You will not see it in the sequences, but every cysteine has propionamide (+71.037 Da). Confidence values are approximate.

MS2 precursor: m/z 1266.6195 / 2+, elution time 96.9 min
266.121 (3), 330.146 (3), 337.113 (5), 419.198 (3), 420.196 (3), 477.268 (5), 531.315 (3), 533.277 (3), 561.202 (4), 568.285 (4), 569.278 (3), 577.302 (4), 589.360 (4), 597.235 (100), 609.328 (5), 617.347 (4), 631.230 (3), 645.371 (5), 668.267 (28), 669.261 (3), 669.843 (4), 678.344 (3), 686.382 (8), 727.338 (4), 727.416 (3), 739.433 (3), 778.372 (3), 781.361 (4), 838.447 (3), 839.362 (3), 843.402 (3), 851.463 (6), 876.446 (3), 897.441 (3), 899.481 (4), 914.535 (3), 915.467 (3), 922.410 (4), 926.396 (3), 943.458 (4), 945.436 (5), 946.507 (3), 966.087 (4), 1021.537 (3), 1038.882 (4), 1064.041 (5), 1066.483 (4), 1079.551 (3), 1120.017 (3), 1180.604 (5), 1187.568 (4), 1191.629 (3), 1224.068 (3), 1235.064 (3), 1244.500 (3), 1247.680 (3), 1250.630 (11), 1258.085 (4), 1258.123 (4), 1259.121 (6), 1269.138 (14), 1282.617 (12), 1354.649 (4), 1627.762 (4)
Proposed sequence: YTIVVSATASDAAPLQYLAPYSGC (75%)
What each peak is:
ion	m/z
y3	337.113
b4	477.268
y5	597.235
b6-H2O	645.371
y6	668.267
y7	781.361
y8-H2O	926.396
b13	1250.630
precursor-NH3(2+)	1258.123
y11	1282.617

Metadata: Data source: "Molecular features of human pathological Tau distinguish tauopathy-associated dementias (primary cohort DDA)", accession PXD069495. The sample is from Homo sapiens. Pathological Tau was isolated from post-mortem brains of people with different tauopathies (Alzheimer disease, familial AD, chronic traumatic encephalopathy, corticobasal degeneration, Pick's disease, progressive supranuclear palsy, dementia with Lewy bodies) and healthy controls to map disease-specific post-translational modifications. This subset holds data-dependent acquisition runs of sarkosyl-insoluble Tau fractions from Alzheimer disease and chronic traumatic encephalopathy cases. Recorded for this sample: material: cerebral cortex; clinical group: Alzheimer disease; extract: sarkosyl-insoluble fraction. Peptides were generated by digestion with trypsin. MS/MS acquired on timsTOF Pro.